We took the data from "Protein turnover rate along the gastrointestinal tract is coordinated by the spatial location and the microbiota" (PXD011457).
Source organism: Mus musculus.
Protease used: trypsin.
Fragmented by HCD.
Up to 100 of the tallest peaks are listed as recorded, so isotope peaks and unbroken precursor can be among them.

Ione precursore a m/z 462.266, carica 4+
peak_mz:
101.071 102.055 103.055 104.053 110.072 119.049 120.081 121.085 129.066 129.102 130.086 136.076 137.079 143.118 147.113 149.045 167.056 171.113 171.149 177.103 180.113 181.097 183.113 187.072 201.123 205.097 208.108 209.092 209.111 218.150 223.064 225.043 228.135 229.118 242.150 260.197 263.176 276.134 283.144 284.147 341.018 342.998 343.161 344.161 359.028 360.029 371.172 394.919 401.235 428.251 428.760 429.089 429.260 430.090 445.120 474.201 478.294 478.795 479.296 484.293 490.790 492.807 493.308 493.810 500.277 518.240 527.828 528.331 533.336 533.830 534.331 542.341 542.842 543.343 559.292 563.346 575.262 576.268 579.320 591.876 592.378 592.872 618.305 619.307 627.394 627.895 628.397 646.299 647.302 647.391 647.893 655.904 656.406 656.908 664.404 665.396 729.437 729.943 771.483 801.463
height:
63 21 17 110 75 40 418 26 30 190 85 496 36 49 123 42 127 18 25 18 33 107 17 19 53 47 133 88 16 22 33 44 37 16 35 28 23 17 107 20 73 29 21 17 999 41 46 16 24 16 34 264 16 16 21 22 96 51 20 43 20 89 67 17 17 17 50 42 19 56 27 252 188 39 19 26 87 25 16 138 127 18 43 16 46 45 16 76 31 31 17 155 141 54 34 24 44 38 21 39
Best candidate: QPYFGAVVGRVANRIAK 0.99
Modified residues: none
Molecular formula: C84H136N26O21
Backbone bonds with an ion: 9 of 16
Protein match: Galactose mutarotase (Galm, Q8K157)
Location: 69-85
Organism: Mus musculus
Neutral mass: 1845.035 Da
Residues whose order the peaks leave open: Q1-Y3, G9-R10, V11-I15
Matched peaks:
  101.071 a1
  120.081 imm F
  121.085 imm F+i
  129.066 int(GA)
  129.102 y1-H2O
  130.086 y1-NH3
  136.076 imm Y
  137.079 imm Y+i
  143.118 int(AV-CO)
  147.113 y1
  171.113 int(AV)
  177.103 int(FG-CO)
  201.123 y2-NH3
  205.097 int(FG)
  208.108 b2-H2O
  209.092 b2-NH3
  209.111 b2-H2O+i
  218.150 y2
  228.135 int(GAV)
  276.134 int(FGA)
  371.172 b3-H2O
  394.919 y11^3
  484.293 y9-NH3^2
  492.807 y9^2
  493.308 y9^2+i
  493.810 y9^2+2i
  518.240 b4-H2O
  533.830 y10-NH3^2
  534.331 y10-NH3^2+i
  542.341 y10^2
  542.842 y10^2+i
  543.343 y10^2+2i
  575.262 b5-H2O
  576.268 b5-H2O+i
  591.876 y11^2
  592.378 y11^2+i
  627.394 y12^2
  627.895 y12^2+i
  628.397 y12^2+2i
  646.299 b6-H2O
  647.302 b6-H2O+i
  647.391 y13-NH3^2
  647.893 y13-NH3^2+i
  655.904 y13^2
  656.406 y13^2+i
  656.908 y13^2+2i
  729.437 y14^2
  729.943 y14^2+i
  771.483 y7